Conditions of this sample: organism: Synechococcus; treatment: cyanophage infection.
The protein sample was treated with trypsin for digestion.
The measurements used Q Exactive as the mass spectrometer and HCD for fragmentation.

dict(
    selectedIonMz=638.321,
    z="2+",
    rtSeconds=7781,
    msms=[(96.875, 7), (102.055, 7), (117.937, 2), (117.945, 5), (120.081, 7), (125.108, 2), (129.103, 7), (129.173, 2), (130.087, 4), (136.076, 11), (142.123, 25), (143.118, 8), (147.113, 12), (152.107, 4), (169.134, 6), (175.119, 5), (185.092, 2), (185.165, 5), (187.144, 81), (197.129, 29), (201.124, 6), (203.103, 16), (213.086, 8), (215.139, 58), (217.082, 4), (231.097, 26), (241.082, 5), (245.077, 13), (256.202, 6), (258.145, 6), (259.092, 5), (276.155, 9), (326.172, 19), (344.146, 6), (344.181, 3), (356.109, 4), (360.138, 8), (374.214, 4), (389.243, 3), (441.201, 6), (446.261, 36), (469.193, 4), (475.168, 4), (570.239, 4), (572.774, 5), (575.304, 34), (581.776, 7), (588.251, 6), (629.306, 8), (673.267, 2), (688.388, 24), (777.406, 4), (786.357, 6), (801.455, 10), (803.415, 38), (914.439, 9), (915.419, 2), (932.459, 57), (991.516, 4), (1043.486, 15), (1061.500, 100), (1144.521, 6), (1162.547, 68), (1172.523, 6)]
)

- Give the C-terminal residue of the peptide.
  Lysine (K).

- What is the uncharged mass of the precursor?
  It comes to 1274.627 Da, via (m/z − 1.00728) × 2.

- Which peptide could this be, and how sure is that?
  {"ITEEDIEGLEK": "secure, 99%"}

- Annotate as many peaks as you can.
  y1	147.113
y2	276.155
y3	389.243
y4	446.261
y5	575.304
y6	688.388
y7	803.415
y8	932.459
y9	1061.500
y10	1162.547
y10++	581.776
b2	215.139
b3	344.181
b5	588.251
y1-H2O	129.103
y1-NH3	130.087
y2-H2O	258.145
y8-H2O	914.439
y9-H2O	1043.486
y10-H2O++	572.774
b2-H2O	197.129
b3-H2O	326.172
b5-H2O	570.239
a2	187.144
int TE-CO	203.103
int TE-H2O	213.086
int ED-CO	217.082
int TE	231.097
int EE-H2O	241.082
int ED	245.077
int EE	259.092
int TEE	360.138
int TEED	475.168
immonium E	102.055

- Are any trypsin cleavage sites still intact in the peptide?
  Zero missed sites.